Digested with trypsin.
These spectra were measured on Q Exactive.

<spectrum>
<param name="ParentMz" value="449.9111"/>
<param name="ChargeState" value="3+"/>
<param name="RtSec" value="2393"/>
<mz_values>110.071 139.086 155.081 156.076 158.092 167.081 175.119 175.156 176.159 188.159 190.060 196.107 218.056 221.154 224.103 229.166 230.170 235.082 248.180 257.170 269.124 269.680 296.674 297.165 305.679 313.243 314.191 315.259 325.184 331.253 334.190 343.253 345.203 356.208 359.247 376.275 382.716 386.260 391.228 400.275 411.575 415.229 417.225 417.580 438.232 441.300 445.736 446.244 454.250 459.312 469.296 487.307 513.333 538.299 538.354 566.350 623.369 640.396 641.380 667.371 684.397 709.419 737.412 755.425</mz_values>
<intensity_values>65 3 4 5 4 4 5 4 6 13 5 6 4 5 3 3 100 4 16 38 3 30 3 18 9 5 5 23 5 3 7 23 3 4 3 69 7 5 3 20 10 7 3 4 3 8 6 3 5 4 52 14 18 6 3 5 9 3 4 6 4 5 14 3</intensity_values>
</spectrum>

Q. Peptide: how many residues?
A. Length: 8 residues.

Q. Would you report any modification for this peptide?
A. Yes, namely a TMT 6/10/11-plex tag on the N-terminus, phosphorylation on S3 and a TMT 6/10/11-plex tag on K8.

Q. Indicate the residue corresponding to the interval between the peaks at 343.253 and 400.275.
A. They sit 57.022 apart, and that matches glycine (G) (residue mass 57.021).

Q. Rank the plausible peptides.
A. (tmt)-IGS(ph)PGNHK(tmt), almost certain

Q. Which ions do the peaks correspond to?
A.
110.071	imm H
155.081	internal PG
230.170	whole tag
257.170	y2++
269.124	internal PGN
305.679	y3-NH3++
314.191	y3++
315.259	a1
334.190	y4-NH3++
343.253	b1
359.247	y1-NH3
376.275	y1
382.716	y5-NH3++
391.228	y5++
400.275	b2
454.250	y7-H3PO4++
469.296	b3-H3PO4
513.333	y2
566.350	b4-H3PO4
623.369	b5-H3PO4
667.371	y4-NH3
684.397	y4
737.412	b6-H3PO4